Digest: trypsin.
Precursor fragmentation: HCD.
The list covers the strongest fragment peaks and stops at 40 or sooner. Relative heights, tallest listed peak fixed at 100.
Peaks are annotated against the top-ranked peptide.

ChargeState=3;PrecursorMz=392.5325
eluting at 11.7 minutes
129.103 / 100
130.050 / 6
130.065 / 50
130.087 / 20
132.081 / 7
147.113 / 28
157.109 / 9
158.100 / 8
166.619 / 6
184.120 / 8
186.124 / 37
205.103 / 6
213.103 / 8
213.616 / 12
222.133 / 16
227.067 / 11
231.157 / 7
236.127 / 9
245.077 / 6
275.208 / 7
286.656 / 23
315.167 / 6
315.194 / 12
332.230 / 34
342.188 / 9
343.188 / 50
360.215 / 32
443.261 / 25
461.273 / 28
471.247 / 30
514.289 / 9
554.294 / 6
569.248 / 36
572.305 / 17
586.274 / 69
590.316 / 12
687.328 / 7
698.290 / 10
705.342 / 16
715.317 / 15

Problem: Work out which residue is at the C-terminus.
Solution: Residue: lysine (K).

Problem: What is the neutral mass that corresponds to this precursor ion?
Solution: Computed: 1174.576 Da. Method: (m/z − 1.00728) × 3.

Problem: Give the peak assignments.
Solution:
mz,ion
129.103,y1-H2O
130.087,y1-NH3
147.113,y1
166.619,y3++
186.124,internal-GK
222.133,y4-H2O++
227.067,internal-DE-H2O
236.127,b3++
245.077,internal-DE
275.208,y2
286.656,y5-H2O++
315.167,internal-EGK
315.194,a2
332.230,y3
343.188,b2
443.261,y4-H2O
461.273,y4
471.247,b3
569.248,b4-NH3
572.305,y5-H2O
586.274,b4
590.316,y5
687.328,y6-H2O
698.290,b5-NH3
705.342,y6
715.317,b5

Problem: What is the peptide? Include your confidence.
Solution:
  RWQDEEGKK	near certain, 99%